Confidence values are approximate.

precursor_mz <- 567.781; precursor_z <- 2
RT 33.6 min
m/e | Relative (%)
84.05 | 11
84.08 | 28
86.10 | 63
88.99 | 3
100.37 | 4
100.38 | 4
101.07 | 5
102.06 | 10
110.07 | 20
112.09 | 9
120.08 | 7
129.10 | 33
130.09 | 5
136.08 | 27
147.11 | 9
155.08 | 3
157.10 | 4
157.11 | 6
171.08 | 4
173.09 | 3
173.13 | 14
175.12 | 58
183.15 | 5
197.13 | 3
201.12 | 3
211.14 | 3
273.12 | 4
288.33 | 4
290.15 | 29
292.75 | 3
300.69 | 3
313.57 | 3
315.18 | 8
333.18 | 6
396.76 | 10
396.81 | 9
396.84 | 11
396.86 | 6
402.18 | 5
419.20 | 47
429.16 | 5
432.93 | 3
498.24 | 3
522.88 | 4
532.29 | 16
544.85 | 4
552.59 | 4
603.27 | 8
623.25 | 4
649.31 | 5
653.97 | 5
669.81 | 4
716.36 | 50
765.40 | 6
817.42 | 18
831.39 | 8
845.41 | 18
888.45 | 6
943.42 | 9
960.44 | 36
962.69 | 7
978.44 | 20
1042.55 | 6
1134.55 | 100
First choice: RFDLPSEDR [confident]
Modified residues: none
Chemical formula: C48H75N15O17
Share of listed intensity explained: 66%
Cleavages seen: 7 of 8
From protein: DDHD domain-containing protein (A0A5K4FFE9)
Protein positions: 337-345
Taxon: Schistosoma mansoni
Precursor neutral mass: 1133.547 Da
Annotation: {"84.05": "immonium E-H2O", "86.10": "immonium L/I", "102.06": "immonium E", "112.09": "immonium R-NH3", "120.08": "immonium F", "157.11": "y(1)-H2O+", "175.12": "y(1)+", "183.15": "int LP-CO", "211.14": "int LP", "273.12": "y(2)-NH3+", "290.15": "y(2)+", "315.18": "b(5)++", "402.18": "b(3)-NH3+", "419.20": "b(3)+", "429.16": "int PSED", "532.29": "b(4)+", "603.27": "y(5)+", "716.36": "y(6)+", "817.42": "a(7)+", "831.39": "y(7)+", "845.41": "b(7)+", "943.42": "b(8)-NH3+", "960.44": "b(8)+", "978.44": "y(8)+", "1134.55": "p+"}

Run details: The material is from Schistosoma mansoni. The sample: material: esophageal fragment; time: adult, 45 days after mouse infection. Enzyme used for proteolysis: trypsin.